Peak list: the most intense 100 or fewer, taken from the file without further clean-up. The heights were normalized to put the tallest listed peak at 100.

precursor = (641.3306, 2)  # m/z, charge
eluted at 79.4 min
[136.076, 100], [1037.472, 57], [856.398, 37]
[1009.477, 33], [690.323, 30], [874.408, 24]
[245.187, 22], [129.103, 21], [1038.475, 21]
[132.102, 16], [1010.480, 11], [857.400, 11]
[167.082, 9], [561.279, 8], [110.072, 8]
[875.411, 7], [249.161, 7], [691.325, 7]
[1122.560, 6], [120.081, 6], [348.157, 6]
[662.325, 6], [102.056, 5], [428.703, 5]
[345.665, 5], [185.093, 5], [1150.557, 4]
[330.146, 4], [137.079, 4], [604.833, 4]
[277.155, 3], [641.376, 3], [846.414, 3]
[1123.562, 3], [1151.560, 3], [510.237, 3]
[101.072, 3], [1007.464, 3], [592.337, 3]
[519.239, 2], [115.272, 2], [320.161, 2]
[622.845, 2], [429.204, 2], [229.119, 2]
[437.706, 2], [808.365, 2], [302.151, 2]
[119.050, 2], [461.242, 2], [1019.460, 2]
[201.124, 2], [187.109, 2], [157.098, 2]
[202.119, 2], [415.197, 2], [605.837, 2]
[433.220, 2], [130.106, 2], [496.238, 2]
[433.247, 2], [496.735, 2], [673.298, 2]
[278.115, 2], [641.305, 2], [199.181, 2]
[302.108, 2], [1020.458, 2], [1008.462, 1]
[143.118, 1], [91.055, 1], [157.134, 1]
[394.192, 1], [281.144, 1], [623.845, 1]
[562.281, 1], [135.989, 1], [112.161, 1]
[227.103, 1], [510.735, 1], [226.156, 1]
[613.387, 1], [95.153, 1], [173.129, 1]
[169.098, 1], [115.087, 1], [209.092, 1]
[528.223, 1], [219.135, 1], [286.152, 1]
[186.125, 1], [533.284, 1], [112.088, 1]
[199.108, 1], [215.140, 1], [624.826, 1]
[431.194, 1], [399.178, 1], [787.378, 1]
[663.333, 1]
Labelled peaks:
m/z 132.102: y1
m/z 245.187: y2
m/z 592.337: y5
m/z 286.152: b2
m/z 433.220: b3
m/z 561.279: b4
m/z 690.323: b5
m/z 345.665: b5^2
m/z 787.378: b6
m/z 394.192: b6^2
m/z 874.408: b7
m/z 437.706: b7^2
m/z 1037.472: b8
m/z 519.239: b8^2
m/z 1150.557: b9
m/z 673.298: b5-17
m/z 856.398: b7-18
m/z 428.703: b7-18^2
m/z 1019.460: b8-18
m/z 510.237: b8-18^2
m/z 533.284: a4
m/z 662.325: a5
m/z 846.414: a7
m/z 1009.477: a8
m/z 1122.560: a9
m/z 157.098: int(PS-28)
m/z 167.082: int(PS-18)
m/z 185.093: int(PS)
m/z 199.108: int(EP-28)
m/z 209.092: int(EP-18)
m/z 227.103: int(EP)
m/z 249.161: int(YI-28)
m/z 277.155: int(YI)
m/z 330.146: int(PSY-18)
m/z 348.157: int(PSY)
m/z 461.242: int(PSYI)
m/z 101.072: Imm-Q
m/z 102.056: Imm-E
m/z 112.088: Imm-R-17
m/z 120.081: Imm-F
m/z 136.076: Imm-Y
m/z 137.079: Imm-Y M+1
m/z 429.204: b7-18^2 M+1
m/z 510.735: b8-18^2 M+1
m/z 562.281: b4 M+1
m/z 663.333: a5 M+1
m/z 691.325: b5 M+1
m/z 857.400: b7-18 M+1
m/z 875.411: b7 M+1
m/z 1010.480: a8 M+1
m/z 1020.458: b8-18 M+1
m/z 1038.475: b8 M+1
m/z 1123.562: a9 M+1
m/z 1151.560: b9 M+1
Hits:
#1 REFQEPSYIL	99%
PTMs: none | Error: +5.1 ppm | Explained intensity: 83% | Bonds covered: 8 of 9 | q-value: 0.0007 | Precursor neutral mass: 1280.647 Da | Stretches of unproven order: R1-E2

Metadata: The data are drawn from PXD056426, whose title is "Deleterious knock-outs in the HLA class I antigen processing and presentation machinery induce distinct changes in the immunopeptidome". Taxonomy: Homo sapiens. The study examines how knocking out single genes of the HLA class I antigen processing and presentation machinery (B2M, TAP1, TAP2, TAPBP, IRF2, PDIA3, ERAP1, GANAB, SPPL3, CANX, CALR) in isogenic HAP1 cells changes the presented immunopeptidome compared with wild type cells. Three biological replicates per clone were immunoprecipitated for HLA-I peptides and measured by DDA and DIA, alongside shotgun proteomics. Sample details: strain: HAP1; material: cultured cells; extract: HLA class I immunopeptides (W6/32 immunoprecipitation). The spectra come from peptides that were not subjected to protease digestion. Peptides were fragmented with HCD and the spectra were recorded on Q Exactive HF.